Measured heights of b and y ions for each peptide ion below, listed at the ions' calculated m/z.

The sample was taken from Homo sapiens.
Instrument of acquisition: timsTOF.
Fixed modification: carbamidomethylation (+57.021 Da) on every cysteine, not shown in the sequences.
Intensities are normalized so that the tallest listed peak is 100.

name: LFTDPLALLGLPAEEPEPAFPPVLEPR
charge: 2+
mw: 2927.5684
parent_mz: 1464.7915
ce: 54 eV
mass_to_charge: [687.371, 807.472, 871.492, 954.541, 984.576, 1154.682, 1322.772]
int: [56, 92, 44, 74, 77, 81, 100]
annotation: ["b6", "y7", "b8", "y8", "b9", "b11", "b13"]

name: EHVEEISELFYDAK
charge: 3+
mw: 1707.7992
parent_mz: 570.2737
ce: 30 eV
mass_to_charge: [218.150, 267.109, 333.177, 366.177, 378.700, 477.214, 486.737, 495.220, 496.240, 624.262, 643.309, 737.346, 756.393, 824.378, 885.435, 953.421, 972.467, 1066.505, 1085.551, 1214.594]
int: [22, 22, 29, 49, 29, 32, 13, 33, 71, 100, 67, 33, 36, 43, 27, 25, 24, 19, 16, 17]
annotation: ["y2", "b2", "y3", "b3", "y6^2", "b8^2", "y8^2", "b4", "y4", "b5", "y5", "b6", "y6", "b7", "y7", "b8", "y8", "b9", "y9", "y10"]

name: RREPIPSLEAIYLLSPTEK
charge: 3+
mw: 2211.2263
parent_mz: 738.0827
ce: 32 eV
mass_to_charge: [276.155, 474.256, 539.804, 732.403, 787.456, 869.996, 950.519, 969.046]
int: [61, 54, 79, 66, 100, 95, 27, 55]
annotation: ["y2", "y4", "b9^2", "y13^2", "y7", "b15^2", "y8", "b17^2"]

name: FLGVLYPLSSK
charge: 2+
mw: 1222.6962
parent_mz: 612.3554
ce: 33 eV
mass_to_charge: [261.160, 318.181, 321.177, 417.250, 530.334, 531.314, 693.397, 694.377, 807.461, 906.529, 963.551, 1076.635]
int: [43, 83, 96, 24, 51, 100, 23, 32, 30, 37, 41, 45]
annotation: ["b2", "b3", "y3", "b4", "b5", "y5", "b6", "y6", "y7", "y8", "y9", "y10"]

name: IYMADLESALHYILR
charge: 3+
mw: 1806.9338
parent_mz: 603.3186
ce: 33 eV
mass_to_charge: [277.155, 288.203, 351.208, 401.287, 408.195, 479.232, 551.306, 564.350, 594.259, 607.848, 665.362, 700.880, 701.409, 707.343, 766.401, 814.493, 847.932, 885.531, 923.418, 972.562, 1101.605, 1214.689, 1329.716, 1400.753]
int: [24, 63, 71, 59, 61, 18, 68, 71, 54, 55, 100, 52, 31, 25, 71, 39, 41, 51, 35, 41, 63, 31, 39, 49]
annotation: ["b2", "y2", "y5^2", "y3", "b3", "b4", "y9^2", "y4", "b5", "y10^2", "y11^2", "y12^2", "y5", "b6", "y13^2", "y6", "y14^2", "y7", "b8", "y8", "y9", "y10", "y11", "y12"]

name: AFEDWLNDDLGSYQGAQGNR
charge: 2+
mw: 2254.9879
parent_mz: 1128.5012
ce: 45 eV
mass_to_charge: [289.162, 346.183, 463.182, 474.242, 545.279, 602.300, 649.262, 730.359, 762.346, 876.389, 893.422, 980.454, 991.416, 1037.476, 1106.443, 1150.560, 1219.527, 1265.587, 1380.614, 1494.657, 1526.643, 1607.741, 1654.702]
int: [59, 25, 62, 100, 55, 44, 38, 36, 55, 23, 17, 83, 38, 57, 67, 24, 23, 62, 19, 80, 18, 30, 21]
annotation: ["y2", "y3", "b4", "y4", "y5", "y6", "b5", "y7", "b6", "b7", "y8", "y9", "b8", "y10", "b9", "y11", "b10", "y12", "y13", "y14", "b13", "y15", "b14"]